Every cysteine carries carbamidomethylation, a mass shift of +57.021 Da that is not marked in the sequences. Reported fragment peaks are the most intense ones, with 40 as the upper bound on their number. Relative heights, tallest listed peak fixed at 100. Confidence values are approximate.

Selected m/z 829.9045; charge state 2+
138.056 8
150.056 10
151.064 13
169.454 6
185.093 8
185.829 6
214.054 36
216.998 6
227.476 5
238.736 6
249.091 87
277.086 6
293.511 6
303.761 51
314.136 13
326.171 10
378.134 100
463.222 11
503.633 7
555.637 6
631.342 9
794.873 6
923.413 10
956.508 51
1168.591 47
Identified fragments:
m/z 631.342: y6+
m/z 956.508: y9+ +PVE
m/z 1168.591: y11+ +PD
m/z 249.091: b2+ +TM[Oxidation]
m/z 378.134: b3+ +E
m/z 185.093: b2-CH4SO+
m/z 314.136: b3-CH4SO+
m/z 277.086: int(M[Oxidation]E)
m/z 326.171: int(IPD)
Candidate peptides:
1. TM[Oxidation]EIPDPVEAGQEVK (prob. 0.90)
Molecular formula: C70H115N17O27S
Monoisotopic mass: 1657.7869 Da
Cleavages seen: 5 of 14
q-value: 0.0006
From protein: Protein-glutamine gamma-glutamyltransferase 2 (TGM2, A0A9L0SHK9)
Protein positions: 575-589
Measured neutral mass: 1657.794 Da

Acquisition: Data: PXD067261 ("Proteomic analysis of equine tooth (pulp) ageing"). Organism(s): Equus caballus. The sample: material: dental pulp of cheek tooth; extract: guanidine hydrochloride extract. Enzymatic digestion was performed using trypsin. The mass spectrometer used for acquisition was Q Exactive HF.